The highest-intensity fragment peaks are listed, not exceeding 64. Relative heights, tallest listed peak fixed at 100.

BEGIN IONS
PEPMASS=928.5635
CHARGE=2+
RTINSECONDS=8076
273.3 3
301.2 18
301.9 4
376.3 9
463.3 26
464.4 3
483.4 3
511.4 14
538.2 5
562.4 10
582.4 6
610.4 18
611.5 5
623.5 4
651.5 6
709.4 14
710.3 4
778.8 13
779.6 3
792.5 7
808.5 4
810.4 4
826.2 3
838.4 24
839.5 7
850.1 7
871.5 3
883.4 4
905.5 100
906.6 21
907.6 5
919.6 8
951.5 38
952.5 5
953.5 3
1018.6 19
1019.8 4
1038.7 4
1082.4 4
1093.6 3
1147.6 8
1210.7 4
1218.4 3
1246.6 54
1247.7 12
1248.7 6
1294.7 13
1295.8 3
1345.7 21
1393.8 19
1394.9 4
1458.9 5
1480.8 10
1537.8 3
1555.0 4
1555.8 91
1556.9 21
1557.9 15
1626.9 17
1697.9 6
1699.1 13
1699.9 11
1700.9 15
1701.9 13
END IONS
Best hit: (+229.16)-APLVC(+125.05)LPVFVSK(+229.16), 99%
Modifications: a TMT 6/10/11-plex tag on the N-terminus, N-ethylmaleimide on C5 and a TMT 6/10/11-plex tag on K12 | Elemental formula: C83[13C]8H148N16[15N]2O20S | Monoisotopic mass: 1855.1047 Da | Precursor error: +4.2 ppm | Share of listed intensity explained: 79% | Cleavages seen: 11 of 11 | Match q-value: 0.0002 | Precursor neutral mass: 1855.112 Da
Peak annotations:
- 905.5: y6
- 1555.8: y11
- 1246.6: y8
- 951.5: b6
- 463.3: y2
- 838.4: b5
- 906.6: y6 M+1
- 1556.9: y11 M+1
- 1345.7: y9
- 1018.6: y7
- 1393.8: b10
- 610.4: b4
- 301.2: b1
- 511.4: b3
- 709.4: y4
- 1294.7: b9
- 778.8: y11²⁺
- 1247.7: y8 M+1
- 562.4: y3
- 1480.8: b11
- 376.3: y1
- 1147.6: b8
- 919.6: precursor-H2O²⁺
- 839.5: b5 M+1
- 582.4: a4
- 1458.9: y10
- 952.5: b6 M+1
- 611.5: b4 M+1
- 1019.8: y7 M+1
- 1394.9: b10 M+1
- 710.3: y4 M+1
- 808.5: y5
- 810.4: a5
- 1295.8: b9 M+1
- 483.4: a3
- 464.4: y2 M+1
- 1537.8: y11-H2O

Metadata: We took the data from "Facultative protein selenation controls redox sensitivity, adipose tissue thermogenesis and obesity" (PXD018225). Sample origin: Mus musculus. Proteins were subjected to digestion with trypsin. Instrument = LTQ Orbitrap Velos; fragmentation = CID. MS2 resolution: low (0.5 m/z tolerance).